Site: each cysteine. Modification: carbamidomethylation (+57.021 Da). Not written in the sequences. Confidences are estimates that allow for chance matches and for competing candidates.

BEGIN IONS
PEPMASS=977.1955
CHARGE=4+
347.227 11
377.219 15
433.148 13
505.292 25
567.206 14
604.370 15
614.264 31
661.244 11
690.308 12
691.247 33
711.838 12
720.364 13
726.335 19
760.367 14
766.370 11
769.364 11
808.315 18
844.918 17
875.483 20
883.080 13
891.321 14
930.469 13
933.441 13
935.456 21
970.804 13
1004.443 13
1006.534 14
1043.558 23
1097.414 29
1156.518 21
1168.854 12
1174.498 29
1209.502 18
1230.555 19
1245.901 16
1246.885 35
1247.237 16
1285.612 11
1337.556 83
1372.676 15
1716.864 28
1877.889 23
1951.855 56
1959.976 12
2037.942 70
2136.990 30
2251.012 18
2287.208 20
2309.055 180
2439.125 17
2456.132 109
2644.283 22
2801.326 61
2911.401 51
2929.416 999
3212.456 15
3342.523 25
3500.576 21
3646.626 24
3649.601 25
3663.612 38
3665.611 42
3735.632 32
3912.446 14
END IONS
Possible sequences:
1. GLAYCETHYNQLFGDVCYNCSHVIEGDVVSALSK (very likely)
Chemical formula: C169H253N45O56S3
Calculated mass: 3904.7495 Da
Precursor mass error: +0.9 ppm
Bonds covered: 13 of 33
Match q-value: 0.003
Protein match: LIM and senescent cell antigen-like-containing domain protein 2 (Lims2, Q91XD2)
Organism: Mus musculus
Fragment matches:
* 347.23 = y3
* 505.29 = y5
* 604.37 = y6
* 875.48 = y9
* 930.47 = y17-18^2+
* 1209.50 = b10
* 1245.90 = y32^3+
* 1337.56 = b11
* 1877.89 = y17
* 2037.94 = y18
* 2136.99 = y19
* 2309.06 = y21
* 2439.13 = y22-17
* 2456.13 = y22
* 3212.46 = y28
* 3646.63 = y31-18
* 3735.63 = y32

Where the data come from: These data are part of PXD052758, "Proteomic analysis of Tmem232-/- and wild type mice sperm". The sample was obtained from Mus musculus. Digest: trypsin. The peptides were measured on timsTOF Pro. Where isotope peaks gave a fragment's charge, it was converted to its singly charged m/z.